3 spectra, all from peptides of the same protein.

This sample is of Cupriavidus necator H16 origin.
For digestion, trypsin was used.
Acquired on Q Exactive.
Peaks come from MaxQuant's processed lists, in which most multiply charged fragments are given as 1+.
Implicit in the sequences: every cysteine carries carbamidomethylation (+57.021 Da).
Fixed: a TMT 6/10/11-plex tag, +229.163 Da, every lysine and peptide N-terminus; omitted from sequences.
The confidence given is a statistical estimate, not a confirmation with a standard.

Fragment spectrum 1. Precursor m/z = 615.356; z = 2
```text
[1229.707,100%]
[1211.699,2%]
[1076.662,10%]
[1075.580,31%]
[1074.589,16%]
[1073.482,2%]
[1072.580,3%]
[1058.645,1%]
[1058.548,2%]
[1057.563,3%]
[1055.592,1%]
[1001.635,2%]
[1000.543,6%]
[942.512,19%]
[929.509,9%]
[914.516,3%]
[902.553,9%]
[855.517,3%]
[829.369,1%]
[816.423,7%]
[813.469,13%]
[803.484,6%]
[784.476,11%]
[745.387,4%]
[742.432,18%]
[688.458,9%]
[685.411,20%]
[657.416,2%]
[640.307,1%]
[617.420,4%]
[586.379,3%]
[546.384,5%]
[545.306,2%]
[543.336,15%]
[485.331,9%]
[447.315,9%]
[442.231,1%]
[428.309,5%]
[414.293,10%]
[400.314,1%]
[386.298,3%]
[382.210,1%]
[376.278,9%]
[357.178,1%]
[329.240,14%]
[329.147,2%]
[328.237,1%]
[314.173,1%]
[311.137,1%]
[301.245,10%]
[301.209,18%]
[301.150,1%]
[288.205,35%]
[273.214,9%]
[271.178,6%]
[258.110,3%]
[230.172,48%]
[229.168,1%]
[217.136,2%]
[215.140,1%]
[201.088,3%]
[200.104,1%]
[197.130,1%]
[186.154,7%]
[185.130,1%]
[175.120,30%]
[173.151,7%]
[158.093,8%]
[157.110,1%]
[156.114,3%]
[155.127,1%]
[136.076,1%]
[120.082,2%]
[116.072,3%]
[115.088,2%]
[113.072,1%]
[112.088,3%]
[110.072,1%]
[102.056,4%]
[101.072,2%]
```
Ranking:
1. ALAEAGAEIR (confidence 99%)
Fragment assignments: 102.056 [E immonium] | 112.088 [R-NH3 immonium] | 157.110 [y1-H2O] | 158.093 [y1-NH3] | 175.120 [y1] | 200.104 [int(AGA)] | 230.172 [intact tag] | 258.110 [int(EAG)] | 271.178 [y2-NH3] | 273.214 [a1] | 288.205 [y2] | 301.209 [b1] | 314.173 [int(LAE)] | 329.147 [int(AEAG)] | 386.298 [a2] | 414.293 [b2] | 485.331 [b3] | 545.306 [y5] | 657.416 [a5] | 685.411 [b5] | 742.432 [b6] | 745.387 [y7] | 813.469 [b7] | 816.423 [y8] | 914.516 [a8] | 929.509 [y9] | 942.512 [b8] | 1055.592 [b9] | 1229.707 [p]

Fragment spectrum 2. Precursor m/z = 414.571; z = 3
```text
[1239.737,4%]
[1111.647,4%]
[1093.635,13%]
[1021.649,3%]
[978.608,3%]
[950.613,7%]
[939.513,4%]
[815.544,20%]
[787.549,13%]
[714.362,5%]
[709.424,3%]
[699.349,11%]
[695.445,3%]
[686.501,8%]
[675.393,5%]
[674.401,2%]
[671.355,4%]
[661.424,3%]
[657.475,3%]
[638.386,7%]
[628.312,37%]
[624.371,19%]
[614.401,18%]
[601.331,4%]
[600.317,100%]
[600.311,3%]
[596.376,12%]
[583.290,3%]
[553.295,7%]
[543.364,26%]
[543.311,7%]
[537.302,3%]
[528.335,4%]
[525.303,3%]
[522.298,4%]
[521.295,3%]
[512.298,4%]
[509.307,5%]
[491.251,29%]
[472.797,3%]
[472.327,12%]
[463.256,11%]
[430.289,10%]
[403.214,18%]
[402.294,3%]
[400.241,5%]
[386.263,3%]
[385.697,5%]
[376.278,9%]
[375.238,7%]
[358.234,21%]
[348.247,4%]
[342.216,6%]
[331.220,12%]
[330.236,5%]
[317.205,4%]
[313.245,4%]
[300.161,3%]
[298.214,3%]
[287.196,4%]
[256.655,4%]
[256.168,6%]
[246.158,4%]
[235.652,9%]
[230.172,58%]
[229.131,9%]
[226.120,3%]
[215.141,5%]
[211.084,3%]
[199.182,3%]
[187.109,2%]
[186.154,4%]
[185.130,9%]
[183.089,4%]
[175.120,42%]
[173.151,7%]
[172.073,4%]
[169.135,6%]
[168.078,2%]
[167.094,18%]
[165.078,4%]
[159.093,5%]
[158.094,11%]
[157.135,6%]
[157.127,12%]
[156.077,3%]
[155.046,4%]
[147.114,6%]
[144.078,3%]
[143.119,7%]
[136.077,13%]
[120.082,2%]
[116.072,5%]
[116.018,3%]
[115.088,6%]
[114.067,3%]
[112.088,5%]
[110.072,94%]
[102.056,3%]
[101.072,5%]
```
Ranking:
1. TCHAAIIAR (confidence 99%)
Fragment assignments: 110.072 [H immonium] | 112.088 [R-NH3 immonium] | 158.094 [y1-NH3] | 175.120 [y1] | 229.131 [y2-NH3] | 230.172 [intact tag] | 246.158 [y2] | 256.168 [int(AAI)] | 298.214 [int(AII)] | 331.220 [b1] | 342.216 [y3-NH3] | 385.697 [b5(2+)] | 463.256 [a2] | 472.327 [y4] | 491.251 [b2] | 543.364 [y5] | 600.311 [a3] | 614.401 [y6] | 628.312 [b3] | 671.355 [a4] | 699.349 [b4]

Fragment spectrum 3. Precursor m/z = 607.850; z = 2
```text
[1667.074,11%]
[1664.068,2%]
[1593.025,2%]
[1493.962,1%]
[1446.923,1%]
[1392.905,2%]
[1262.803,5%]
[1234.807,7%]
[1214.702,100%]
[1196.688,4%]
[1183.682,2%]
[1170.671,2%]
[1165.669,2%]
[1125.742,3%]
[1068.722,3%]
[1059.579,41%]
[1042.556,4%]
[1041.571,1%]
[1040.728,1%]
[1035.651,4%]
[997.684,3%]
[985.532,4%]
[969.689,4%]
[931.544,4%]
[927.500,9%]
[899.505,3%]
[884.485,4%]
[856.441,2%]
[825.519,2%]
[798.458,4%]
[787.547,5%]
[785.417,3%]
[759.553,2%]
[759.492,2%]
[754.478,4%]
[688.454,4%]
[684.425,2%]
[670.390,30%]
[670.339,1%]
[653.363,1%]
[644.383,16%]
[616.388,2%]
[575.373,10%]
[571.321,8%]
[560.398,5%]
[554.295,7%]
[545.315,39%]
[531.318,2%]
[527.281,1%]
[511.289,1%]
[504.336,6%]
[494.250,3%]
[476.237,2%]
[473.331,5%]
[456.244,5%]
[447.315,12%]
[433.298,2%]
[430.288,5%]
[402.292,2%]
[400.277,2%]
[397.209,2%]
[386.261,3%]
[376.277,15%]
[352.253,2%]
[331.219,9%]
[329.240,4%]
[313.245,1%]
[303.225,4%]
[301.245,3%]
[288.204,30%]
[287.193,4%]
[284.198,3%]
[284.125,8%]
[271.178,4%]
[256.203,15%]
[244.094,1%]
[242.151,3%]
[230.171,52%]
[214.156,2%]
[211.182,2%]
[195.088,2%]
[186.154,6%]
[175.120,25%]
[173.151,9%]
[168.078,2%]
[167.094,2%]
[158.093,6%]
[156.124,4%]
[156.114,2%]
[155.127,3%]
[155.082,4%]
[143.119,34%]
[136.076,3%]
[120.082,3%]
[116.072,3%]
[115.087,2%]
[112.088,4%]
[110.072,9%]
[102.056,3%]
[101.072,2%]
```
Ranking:
1. TVDVPGELR (confidence 99%)
Fragment assignments: 102.056 [E immonium] | 112.088 [R-NH3 immonium] | 158.093 [y1-NH3] | 175.120 [y1] | 230.171 [intact tag] | 271.178 [y2-NH3] | 284.125 [int(PGE)] | 288.204 [y2] | 303.225 [a1] | 331.219 [b1] | 397.209 [int(PGEL)] | 402.292 [a2] | 430.288 [b2] | 545.315 [b3] | 554.295 [y5-NH3] | 571.321 [y5] | 616.388 [a4] | 644.383 [b4] | 653.363 [y6-NH3] | 670.390 [y6] | 785.417 [y7] | 798.458 [b6] | 884.485 [y8] | 899.505 [a7] | 927.500 [b7] | 1214.702 [p]

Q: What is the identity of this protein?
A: Phosphoenolpyruvate synthase (ppsA, Q0KA33).

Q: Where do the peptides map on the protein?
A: ALAEAGAEIR (84-93), TVDVPGELR (282-290), TCHAAIIAR (422-430).

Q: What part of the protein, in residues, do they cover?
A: In residues: 28 of 794, or 4%.